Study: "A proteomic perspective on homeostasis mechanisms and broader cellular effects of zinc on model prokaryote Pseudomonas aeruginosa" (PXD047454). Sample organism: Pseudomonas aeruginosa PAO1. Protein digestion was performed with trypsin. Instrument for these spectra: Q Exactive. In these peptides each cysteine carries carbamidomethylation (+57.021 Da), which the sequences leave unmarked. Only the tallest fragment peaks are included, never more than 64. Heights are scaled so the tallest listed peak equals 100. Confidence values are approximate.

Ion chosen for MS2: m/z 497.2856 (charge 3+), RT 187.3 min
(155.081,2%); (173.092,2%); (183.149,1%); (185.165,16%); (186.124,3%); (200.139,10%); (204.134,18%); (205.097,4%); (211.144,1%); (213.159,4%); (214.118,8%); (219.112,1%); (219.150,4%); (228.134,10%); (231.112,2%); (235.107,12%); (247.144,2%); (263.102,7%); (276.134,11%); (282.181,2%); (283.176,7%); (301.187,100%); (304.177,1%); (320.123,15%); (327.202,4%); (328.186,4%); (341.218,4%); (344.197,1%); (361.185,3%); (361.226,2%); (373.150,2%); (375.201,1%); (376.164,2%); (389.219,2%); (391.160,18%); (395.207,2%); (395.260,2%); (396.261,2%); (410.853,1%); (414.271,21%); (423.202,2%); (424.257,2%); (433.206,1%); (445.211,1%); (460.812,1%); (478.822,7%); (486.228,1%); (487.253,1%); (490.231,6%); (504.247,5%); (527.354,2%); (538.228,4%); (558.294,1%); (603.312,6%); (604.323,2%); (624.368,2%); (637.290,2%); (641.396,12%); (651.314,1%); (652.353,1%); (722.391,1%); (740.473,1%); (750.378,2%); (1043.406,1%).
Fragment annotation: {"y2": 204.13, "y3": 301.19, "y4": 414.27, "y5": 527.35, "y6": 641.40, "y7": 740.47, "b2": 213.16, "b3": 328.19, "b6": 603.31, "b7": 750.38, "y2-H2O": 186.12, "y3-H2O": 283.18, "y4-H2O": 396.26, "y6-NH3": 624.37, "a2": 185.17, "a7": 722.39, "int PG": 155.08, "int LP-CO": 183.15, "int NI-CO": 200.14, "int FG": 205.10, "int LP": 211.14, "int VN": 214.12, "int AF": 219.11, "int FV-CO": 219.15, "int NI": 228.13, "int DF-CO": 235.11, "int FV": 247.14, "int DF": 263.10, "int FGA": 276.13, "int DFG": 320.12, "int VNI": 327.20, "int NIL": 341.22, "int FVN": 361.19, "int GAFV": 375.20, "int DFGA": 391.16, "int FGAF": 423.20}
Best candidate: IVDFGAFVNILPGK
Confidence in the match: high, 99%
Modifications: none
Chemical formula: C72H112N16O18
Mass error: +0.6 ppm
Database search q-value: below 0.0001
Protein match: Polyribonucleotide nucleotidyltransferase (pnp, Q9HV59)
Position in protein: 633-646
Stretches of unproven order: I1-V2, F4-A6, G13-K14